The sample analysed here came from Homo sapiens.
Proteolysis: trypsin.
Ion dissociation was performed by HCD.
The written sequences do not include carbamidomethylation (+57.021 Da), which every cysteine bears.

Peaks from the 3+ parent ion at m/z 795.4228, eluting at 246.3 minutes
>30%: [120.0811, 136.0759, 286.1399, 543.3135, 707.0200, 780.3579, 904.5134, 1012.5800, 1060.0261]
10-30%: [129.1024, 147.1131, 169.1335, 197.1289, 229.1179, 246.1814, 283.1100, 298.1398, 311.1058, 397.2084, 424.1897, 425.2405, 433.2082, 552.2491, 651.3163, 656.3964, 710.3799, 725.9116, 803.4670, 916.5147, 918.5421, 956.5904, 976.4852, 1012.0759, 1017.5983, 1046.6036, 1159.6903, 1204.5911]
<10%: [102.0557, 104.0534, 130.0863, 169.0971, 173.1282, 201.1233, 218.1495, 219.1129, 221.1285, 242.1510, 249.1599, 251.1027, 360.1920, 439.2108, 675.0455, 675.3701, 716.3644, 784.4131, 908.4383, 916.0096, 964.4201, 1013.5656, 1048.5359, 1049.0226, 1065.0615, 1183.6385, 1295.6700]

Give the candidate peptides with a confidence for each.
M(ox)YIQVEPVLDYLTFLPAEVK, probability 99%

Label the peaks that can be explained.
| m/z | ion |
|---|---|
| 102.06 | imm(E) |
| 104.05 | imm(M) |
| 120.08 | imm(F) |
| 129.10 | y1-18 |
| 130.09 | y1-17 |
| 136.08 | imm(Y) |
| 147.11 | y1 |
| 169.10 | internal PA |
| 169.13 | internal PV-28 |
| 197.13 | internal PV |
| 201.12 | internal VE-28 |
| 229.12 | internal VE |
| 242.15 | internal IQ |
| 246.18 | y2 |
| 283.11 | a2 |
| 298.14 | internal PAE |
| 311.11 | b2 |
| 360.19 | b3-64 |
| 397.21 | internal PAEV |
| 424.19 | b3 |
| 425.24 | internal VEPV |
| 543.31 | y5 |
| 552.25 | b4 |
| 651.32 | b5 |
| 656.40 | y6 |
| 716.36 | b6-64 |
| 780.36 | b6 |
| 803.47 | y7 |
| 904.51 | y8 |
| 976.49 | b8 |
| 1017.60 | y9 |
| 1204.59 | b10 |

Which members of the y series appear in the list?
y1, y2, y5, y6, y7, y8 and y9.

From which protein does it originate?
Interferon-induced helicase C domain-containing protein 1 (IFIH1, Q9BYX4), residues 24 to 43.